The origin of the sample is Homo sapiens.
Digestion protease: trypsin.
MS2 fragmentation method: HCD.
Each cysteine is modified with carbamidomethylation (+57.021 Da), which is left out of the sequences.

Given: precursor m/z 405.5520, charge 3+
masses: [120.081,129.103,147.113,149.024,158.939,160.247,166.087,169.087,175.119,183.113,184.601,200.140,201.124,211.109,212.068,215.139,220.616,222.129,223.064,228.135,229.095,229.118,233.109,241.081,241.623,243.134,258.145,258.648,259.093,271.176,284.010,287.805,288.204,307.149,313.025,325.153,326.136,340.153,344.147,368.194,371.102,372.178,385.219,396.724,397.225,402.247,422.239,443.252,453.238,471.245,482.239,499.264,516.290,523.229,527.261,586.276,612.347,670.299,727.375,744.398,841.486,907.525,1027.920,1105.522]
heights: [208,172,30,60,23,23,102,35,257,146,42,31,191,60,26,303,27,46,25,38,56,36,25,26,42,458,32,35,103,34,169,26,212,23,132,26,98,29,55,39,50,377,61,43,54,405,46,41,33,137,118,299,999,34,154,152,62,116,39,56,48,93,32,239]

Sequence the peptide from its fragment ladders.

Given a precursor m/z of 405.5520 and a charge of 3+, the neutral mass equals 1213.634 Da.

Series: y; read from: C-terminus; start: water plus a proton (19.018):
y1 175.119: +156.101 = R
y2 288.204: +113.085 = L/I
y3 402.247: +114.043 = N
y4 516.290: +114.043 = N
y6 744.398: +228.108 = a gap (could be D + L/I, or E + V, or M + P, in either order)
Mass difference, last y ion to MH+: 470.24 = a gap that this step does not resolve

b series, read from the N-terminus, beginning at a proton (1.007):
b2 243.134: +242.127 = a gap (could be E + L/I, or K + N, in either order)
b3 372.178: +129.044 = E
b4 471.245: +99.067 = V
b5 586.276: +115.031 = possibly D

Joining the ladders at b 586.276 and y 516.290: 113.08 = L/I

So far the sequence reads [gap 242.127]EV[gap 115.031]LNNLR, with masses in place of the unread parts. I and L are not distinguished.

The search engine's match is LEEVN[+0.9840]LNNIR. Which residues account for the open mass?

LE accounts for the 242.127 gap (calc. 242.127).
N[+0.9840] accounts for the 115.031 gap (calc. 115.027).
Whole peptide: calculated 1213.630 Da, measured 1213.634.

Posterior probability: 0.99
Ion assignments:
  175.119 y1
  200.140 int(LN-CO)
  201.124 int(EV-CO)
  211.109 int(EV-H2O)
  215.139 a2
  228.135 int(LN)
  229.095 int(NN)
  229.118 int(EV)
  241.081 int(EE-H2O)
  243.134 b2
  258.648 y4 2+
  259.093 int(EE)
  271.176 y2-NH3
  288.204 y2
  326.136 int(EVN[+0.9840]-H2O)
  344.147 int(EVN[+0.9840])
  372.178 b3
  385.219 y3-NH3
  402.247 y3
  422.239 y7 2+
  443.252 a4
  453.238 b4-H2O
  471.245 b4
  499.264 y4-NH3
  516.290 y4
  586.276 b5
  612.347 y5-NH3
  727.375 y6-NH3
  744.398 y6